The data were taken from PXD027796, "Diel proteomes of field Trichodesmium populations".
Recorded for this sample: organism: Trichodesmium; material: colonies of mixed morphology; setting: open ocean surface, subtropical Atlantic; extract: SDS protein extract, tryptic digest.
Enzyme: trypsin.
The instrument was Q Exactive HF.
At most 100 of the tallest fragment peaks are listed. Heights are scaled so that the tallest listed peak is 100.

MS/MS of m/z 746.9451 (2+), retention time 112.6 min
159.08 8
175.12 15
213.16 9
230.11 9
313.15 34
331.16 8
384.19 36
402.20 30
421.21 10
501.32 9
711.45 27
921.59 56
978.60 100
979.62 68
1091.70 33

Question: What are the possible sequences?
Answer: TGATAIGPIPLPTKR
Reliability: 0.99

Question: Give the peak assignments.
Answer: b2 at 159.08, y1 at 175.12, b3 at 230.11, b4-H2O at 313.15, b4 at 331.16, b5-H2O at 384.19, b5 at 402.20, y4 at 501.32, y6 at 711.45, y8 at 921.59, y9 at 978.60, y10 at 1091.70

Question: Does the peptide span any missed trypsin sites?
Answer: The peptide has 1, after K14.